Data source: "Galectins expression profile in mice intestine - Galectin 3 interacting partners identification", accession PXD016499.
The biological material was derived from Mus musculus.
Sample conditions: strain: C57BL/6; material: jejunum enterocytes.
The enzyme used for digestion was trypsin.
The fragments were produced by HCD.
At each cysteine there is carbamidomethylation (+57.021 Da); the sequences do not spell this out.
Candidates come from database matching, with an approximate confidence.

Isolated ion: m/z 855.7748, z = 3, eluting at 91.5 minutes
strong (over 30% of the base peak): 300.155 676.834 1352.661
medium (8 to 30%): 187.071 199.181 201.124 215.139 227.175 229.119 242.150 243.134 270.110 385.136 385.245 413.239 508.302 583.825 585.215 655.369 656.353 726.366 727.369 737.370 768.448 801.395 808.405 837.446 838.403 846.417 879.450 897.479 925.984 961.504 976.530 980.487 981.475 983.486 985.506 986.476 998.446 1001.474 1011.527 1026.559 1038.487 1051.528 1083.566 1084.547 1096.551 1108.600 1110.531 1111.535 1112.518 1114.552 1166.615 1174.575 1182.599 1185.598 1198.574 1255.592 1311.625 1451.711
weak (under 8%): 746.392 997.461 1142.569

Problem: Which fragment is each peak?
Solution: {"508.302": "y4", "655.369": "y5 +F", "768.448": "y6 +I", "897.479": "y7 +E", "1083.566": "y9 +GE", "1198.574": "y10 +D", "1255.592": "y11 +G", "1352.661": "y12 +P", "676.834": "y12^2", "1451.711": "y13 +V", "726.366": "y13^2", "243.134": "b2 +IE", "300.155": "b3 +G", "413.239": "b4 +L", "801.395": "b7 +LCD", "983.486": "b9-18", "1096.551": "b10-18", "215.139": "a2", "385.245": "a4", "187.071": "internal EG", "199.181": "internal LL-28", "201.124": "internal VT", "227.175": "internal LL", "270.110": "internal PGD", "585.215": "internal PGDGEE"}

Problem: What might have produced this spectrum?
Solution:
- IEGLLCDVTLVPGDGEEIFPVHR [0.99]

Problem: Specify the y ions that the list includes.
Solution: y4, y5, y6, y7, y9, y10, y11, y12 and y13.

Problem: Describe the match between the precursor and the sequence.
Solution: Calculation gives m/z 855.7721, hence an error of +3.2 ppm.